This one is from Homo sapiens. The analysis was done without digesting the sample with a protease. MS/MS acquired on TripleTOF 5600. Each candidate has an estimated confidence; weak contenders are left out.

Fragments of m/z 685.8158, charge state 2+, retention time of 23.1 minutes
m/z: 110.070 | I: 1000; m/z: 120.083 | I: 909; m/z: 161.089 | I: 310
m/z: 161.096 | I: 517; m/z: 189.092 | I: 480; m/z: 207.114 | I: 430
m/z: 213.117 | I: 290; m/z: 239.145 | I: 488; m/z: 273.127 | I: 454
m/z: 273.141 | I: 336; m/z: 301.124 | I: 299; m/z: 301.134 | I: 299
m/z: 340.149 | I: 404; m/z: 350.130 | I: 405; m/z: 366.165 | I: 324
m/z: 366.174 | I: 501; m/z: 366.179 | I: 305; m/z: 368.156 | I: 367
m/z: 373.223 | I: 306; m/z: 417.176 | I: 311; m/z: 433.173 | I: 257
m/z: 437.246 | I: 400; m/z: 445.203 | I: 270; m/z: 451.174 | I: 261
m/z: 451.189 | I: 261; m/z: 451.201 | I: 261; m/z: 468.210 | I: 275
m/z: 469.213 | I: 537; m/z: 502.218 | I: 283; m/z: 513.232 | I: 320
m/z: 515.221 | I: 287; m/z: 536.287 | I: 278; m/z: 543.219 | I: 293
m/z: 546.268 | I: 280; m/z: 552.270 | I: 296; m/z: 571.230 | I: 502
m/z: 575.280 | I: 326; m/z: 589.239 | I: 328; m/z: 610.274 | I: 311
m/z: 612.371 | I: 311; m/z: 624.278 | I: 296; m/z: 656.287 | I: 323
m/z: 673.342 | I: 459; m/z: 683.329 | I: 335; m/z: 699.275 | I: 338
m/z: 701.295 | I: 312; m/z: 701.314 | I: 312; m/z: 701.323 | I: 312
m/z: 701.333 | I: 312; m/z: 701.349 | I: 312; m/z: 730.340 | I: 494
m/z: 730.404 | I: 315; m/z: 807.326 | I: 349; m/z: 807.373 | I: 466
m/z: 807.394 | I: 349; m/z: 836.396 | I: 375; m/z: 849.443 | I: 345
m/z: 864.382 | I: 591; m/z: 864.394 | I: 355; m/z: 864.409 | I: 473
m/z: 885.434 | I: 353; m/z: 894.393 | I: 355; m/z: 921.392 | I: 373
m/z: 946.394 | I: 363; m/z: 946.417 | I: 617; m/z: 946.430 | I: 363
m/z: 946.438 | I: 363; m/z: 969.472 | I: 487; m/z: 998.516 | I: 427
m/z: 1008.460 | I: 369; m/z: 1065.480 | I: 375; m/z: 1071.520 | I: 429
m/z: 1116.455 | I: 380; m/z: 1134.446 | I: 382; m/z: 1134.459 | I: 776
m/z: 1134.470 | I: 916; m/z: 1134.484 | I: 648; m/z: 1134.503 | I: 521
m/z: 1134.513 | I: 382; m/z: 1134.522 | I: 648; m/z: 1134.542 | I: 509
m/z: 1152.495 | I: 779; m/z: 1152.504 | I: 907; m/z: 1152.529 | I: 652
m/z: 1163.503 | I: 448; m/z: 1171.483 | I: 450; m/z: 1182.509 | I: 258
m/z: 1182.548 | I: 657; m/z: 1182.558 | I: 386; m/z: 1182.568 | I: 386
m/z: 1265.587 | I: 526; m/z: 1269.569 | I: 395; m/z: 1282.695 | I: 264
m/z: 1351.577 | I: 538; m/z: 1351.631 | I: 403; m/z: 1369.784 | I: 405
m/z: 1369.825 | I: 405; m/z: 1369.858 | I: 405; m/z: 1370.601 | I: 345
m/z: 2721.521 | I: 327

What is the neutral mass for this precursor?
Result 1369.617 Da; calc: (m/z − 1.00728) × 2.

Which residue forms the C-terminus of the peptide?
It is serine (S).

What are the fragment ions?
807.37 [y8] | 1182.55 [y11] | 1269.57 [y12] | 451.19 [b4] | 701.32 [b6] | 864.39 [b7] | 921.39 [b8] | 1008.46 [b9] | 1065.48 [b10] | 1152.50 [b11] | 1265.59 [b12] | 433.17 [b4-H2O] | 546.27 [b5-H2O] | 683.33 [b6-H2O] | 1134.48 [b11-H2O] | 624.28 [b12-H2O^2] | 161.09 [a2] | 836.40 [a7] | 110.07 [imm H] | 120.08 [imm F]

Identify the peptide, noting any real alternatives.
TSFDIHYGSGSLS (prob. 99%)

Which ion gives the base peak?
Ion: imm H. m/z: 110.070. Corresponds to the immonium ion of histidine.

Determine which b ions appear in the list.
b4, b6, b7, b8, b9, b10, b11 and b12.